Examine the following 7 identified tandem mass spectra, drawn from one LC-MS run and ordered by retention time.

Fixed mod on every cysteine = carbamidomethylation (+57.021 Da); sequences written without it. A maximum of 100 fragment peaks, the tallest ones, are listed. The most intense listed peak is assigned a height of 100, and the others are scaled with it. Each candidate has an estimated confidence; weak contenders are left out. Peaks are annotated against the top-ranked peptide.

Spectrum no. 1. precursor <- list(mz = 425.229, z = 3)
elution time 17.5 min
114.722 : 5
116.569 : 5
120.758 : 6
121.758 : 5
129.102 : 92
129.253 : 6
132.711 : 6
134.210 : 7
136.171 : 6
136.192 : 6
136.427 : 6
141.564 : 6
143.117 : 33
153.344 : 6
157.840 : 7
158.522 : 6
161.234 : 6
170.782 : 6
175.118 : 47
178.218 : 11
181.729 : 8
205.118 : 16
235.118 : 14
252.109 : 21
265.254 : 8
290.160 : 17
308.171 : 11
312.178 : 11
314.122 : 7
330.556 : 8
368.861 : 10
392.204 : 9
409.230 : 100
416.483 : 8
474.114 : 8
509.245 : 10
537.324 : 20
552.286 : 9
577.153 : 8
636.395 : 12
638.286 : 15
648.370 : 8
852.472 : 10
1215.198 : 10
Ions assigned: 175.118 -> y1, 312.178 -> y2, 409.230 -> y3, 205.118 -> y3++, 537.324 -> y4, 636.395 -> y5, 852.472 -> y7, 552.286 -> y9++, 308.171 -> b3, 509.245 -> b5, 638.286 -> b6, 392.204 -> y3-NH3, 290.160 -> b3-H2O, 143.117 -> a2, 235.118 -> int. PH, 252.109 -> int. HN
ID: GIHNSEVKPHR
Probability: 99%
From protein: DNA polymerase IV (dinB, A5FLK8)

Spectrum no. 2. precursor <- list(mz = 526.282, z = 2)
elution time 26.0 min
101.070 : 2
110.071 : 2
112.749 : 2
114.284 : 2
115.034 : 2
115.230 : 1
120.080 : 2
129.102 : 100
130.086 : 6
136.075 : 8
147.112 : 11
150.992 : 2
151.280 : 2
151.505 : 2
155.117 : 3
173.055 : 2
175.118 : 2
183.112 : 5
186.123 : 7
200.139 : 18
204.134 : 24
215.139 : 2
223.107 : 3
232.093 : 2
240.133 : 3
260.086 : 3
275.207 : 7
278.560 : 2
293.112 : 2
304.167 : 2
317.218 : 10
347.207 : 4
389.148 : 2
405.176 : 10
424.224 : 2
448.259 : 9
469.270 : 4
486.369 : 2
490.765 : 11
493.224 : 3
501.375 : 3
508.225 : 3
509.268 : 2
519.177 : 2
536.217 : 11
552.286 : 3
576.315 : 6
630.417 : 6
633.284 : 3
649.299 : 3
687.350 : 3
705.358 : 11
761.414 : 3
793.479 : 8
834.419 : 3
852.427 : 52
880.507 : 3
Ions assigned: 147.112 -> y1, 204.134 -> y2, 317.218 -> y3, 448.259 -> y4, 576.315 -> y5, 705.358 -> y6, 852.427 -> y7, 490.765 -> y8++, 200.139 -> b2, 347.207 -> b3, 129.102 -> y1-H2O, 130.086 -> y1-NH3, 186.123 -> y2-H2O, 687.350 -> y6-H2O, 834.419 -> y7-H2O, 183.112 -> b2-NH3, 389.148 -> int. EQM, 405.176 -> int. FEQ, 536.217 -> int. FEQM, 101.070 -> immonium Q, 120.080 -> immonium F
ID: AKFEQMIGK
Probability: 99%
From protein: GH3 auxin-responsive promoter (Fjoh_1025, A5FL67)
Likely also present: DGSYELIKK, charge 2, m/z 526.78; its peaks: 173.055 -> b2, 260.086 -> b3, 275.207 -> y2, 501.375 -> y4, 630.417 -> y5, 793.479 -> y6, 880.507 -> y7

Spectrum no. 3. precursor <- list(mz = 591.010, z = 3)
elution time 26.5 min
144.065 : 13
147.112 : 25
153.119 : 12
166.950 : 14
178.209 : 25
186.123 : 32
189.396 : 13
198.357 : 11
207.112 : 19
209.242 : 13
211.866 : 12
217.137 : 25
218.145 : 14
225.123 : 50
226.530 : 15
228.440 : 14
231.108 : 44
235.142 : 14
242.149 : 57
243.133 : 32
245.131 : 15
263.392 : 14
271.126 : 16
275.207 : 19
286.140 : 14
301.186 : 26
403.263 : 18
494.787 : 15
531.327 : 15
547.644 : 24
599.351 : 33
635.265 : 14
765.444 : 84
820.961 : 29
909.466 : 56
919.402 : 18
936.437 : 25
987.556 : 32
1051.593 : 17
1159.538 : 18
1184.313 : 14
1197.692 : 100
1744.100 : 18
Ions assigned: 147.112 -> y1, 275.207 -> y2, 403.263 -> y3, 531.327 -> y4, 987.556 -> y9, 1197.692 -> y11, 599.351 -> y11++, 765.444 -> y14++, 242.149 -> b2, 820.961 -> y15-NH3++, 225.123 -> b2-NH3, 186.123 -> int. GK
ID: IQFGKPIGGTQLQQKK
Probability: 90%
From protein: glutaryl-CoA dehydrogenase (ETF) (Fjoh_1290, A5FKE5)

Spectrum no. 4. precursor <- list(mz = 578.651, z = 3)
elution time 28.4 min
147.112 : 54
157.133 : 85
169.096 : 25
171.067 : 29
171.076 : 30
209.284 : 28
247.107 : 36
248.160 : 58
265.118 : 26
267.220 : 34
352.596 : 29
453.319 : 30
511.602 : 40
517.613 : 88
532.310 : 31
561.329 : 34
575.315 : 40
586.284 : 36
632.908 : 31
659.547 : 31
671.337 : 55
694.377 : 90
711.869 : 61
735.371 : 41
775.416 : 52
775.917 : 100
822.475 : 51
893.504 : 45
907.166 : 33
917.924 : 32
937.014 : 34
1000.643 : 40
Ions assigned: 147.112 -> y1, 248.160 -> y2, 694.377 -> y6, 822.475 -> y7, 893.504 -> y8, 532.310 -> y10++, 775.416 -> y14++, 671.337 -> b6, 157.133 -> a2
ID: ALKNEDVAAKFEVATK
Probability: 90%
From protein: DNA uptake lipoprotein-like protein (Fjoh_3469, A5FE81)

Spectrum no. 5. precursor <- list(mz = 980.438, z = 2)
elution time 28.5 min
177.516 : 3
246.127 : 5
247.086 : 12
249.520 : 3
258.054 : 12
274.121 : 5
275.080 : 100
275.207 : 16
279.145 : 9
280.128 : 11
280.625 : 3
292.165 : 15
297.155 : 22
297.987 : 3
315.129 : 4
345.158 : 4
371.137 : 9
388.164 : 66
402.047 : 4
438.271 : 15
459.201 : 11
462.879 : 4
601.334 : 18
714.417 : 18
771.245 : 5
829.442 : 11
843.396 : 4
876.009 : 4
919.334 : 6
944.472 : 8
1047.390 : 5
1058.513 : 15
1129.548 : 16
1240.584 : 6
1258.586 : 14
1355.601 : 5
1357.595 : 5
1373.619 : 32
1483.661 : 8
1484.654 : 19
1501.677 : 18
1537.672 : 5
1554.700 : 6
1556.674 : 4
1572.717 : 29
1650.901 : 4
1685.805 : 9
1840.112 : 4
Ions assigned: 275.207 -> y2, 438.271 -> y3, 601.334 -> y4, 714.417 -> y5, 829.442 -> y6, 944.472 -> y7, 1058.513 -> y8, 1129.548 -> y9, 1258.586 -> y10, 1373.619 -> y11, 1501.677 -> y12, 1572.717 -> y13, 1685.805 -> y14, 843.396 -> y14++, 275.080 -> b2, 388.164 -> b3, 459.201 -> b4, 1240.584 -> y10-H2O, 1355.601 -> y11-H2O, 1483.661 -> y12-H2O, 1484.654 -> y12-NH3, 1554.700 -> y13-H2O, 258.054 -> b2-NH3, 371.137 -> b3-NH3, 247.086 -> a2, 246.127 -> int. CL-CO, 274.121 -> int. CL, 292.165 -> int. YK, 315.129 -> int. AQD, 345.158 -> int. CLA
ID: NCLAQDEANDDLYYKK
Probability: 99%
From protein: Quinol:cytochrome C oxidoreductase (Fjoh_1639, A5FJE2)

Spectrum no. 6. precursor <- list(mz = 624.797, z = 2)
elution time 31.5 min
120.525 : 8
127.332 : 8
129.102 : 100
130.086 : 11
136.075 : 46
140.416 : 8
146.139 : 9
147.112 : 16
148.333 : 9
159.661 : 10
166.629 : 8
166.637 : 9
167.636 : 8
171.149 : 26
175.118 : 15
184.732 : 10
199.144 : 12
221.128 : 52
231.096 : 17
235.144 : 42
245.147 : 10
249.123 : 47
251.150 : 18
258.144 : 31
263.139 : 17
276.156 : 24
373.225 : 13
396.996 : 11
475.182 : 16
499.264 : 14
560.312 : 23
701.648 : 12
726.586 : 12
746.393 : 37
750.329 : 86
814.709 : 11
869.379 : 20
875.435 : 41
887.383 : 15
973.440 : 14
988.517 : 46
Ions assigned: 147.112 -> y1, 276.156 -> y2, 750.329 -> y6, 887.383 -> y7, 249.123 -> b2, 499.264 -> b4, 973.440 -> b8, 129.102 -> y1-H2O, 130.086 -> y1-NH3, 258.144 -> y2-H2O, 869.379 -> y7-H2O, 221.128 -> a2, 475.182 -> int. PFDD
ID: TFIHPFDDEK
Probability: 99%
From protein: L-threonine dehydratase (ilvA, A5FIN1)

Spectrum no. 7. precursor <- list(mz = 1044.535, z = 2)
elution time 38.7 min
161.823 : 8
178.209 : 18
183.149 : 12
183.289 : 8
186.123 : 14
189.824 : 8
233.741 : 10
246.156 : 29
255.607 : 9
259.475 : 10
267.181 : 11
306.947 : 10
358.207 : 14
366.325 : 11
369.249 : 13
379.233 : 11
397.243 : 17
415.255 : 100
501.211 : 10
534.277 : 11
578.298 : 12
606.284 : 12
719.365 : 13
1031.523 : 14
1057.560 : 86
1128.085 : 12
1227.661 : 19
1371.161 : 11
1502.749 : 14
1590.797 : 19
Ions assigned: 246.156 -> y2, 606.284 -> y6, 719.365 -> y7, 1057.560 -> y11, 1227.661 -> y13, 1502.749 -> y16, 186.123 -> b2, 1031.523 -> b11, 267.181 -> b3-H2O, 369.249 -> int. AIIA
ID: GKVVDSSGMGIPGAIIASSDAR
Probability: 90%
From protein: SusC-like TonB-dependent receptor (Fjoh_3525, A5FE36)

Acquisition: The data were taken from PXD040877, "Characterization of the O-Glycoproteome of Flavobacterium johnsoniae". Biological source: Flavobacterium johnsoniae UW101. The proteins were cleaved with trypsin. The experiment used Orbitrap Fusion Lumos as its mass spectrometer.